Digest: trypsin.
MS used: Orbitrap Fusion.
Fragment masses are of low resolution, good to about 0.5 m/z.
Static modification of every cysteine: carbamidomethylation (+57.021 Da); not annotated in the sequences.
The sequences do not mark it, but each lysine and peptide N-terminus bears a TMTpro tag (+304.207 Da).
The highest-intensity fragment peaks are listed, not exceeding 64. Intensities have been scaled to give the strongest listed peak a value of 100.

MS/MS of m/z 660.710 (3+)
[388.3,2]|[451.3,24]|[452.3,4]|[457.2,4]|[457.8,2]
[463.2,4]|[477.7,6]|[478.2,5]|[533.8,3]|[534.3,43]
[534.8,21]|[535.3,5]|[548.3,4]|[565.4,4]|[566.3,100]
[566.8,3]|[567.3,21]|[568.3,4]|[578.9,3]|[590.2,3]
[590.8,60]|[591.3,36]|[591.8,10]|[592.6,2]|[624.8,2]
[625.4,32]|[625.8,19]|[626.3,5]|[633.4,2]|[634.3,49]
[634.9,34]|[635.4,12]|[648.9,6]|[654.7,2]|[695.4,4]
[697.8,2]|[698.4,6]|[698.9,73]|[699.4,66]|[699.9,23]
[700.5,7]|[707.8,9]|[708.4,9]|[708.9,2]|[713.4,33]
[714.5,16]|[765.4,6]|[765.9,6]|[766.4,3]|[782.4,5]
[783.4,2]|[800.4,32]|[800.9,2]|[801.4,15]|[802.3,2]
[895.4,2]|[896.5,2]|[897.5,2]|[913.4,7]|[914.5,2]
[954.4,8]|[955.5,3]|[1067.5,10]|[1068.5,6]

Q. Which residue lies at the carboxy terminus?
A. Lysine, symbol K.

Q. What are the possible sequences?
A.
1. TWYAAGILSFDK	0.99

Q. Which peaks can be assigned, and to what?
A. 451.3 -> y1 | 452.3 -> y1 iso1 | 477.7 -> b6^2+ | 534.3 -> b7^2+ | 548.3 -> y2-18 | 566.3 -> y2 | 590.8 -> b8^2+ | 625.4 -> b9-18^2+ | 634.3 -> b9^2+ | 698.9 -> b10-18^2+ | 707.8 -> b10^2+ | 713.4 -> y3 | 714.5 -> y3 iso1 | 765.4 -> b11^2+ | 782.4 -> y4-18 | 800.4 -> y4 | 896.5 -> y5-17 | 897.5 -> b5 | 913.4 -> y5 | 914.5 -> y5 iso1 | 954.4 -> b6 | 955.5 -> b6 iso1 | 1067.5 -> b7 | 1068.5 -> b7 iso1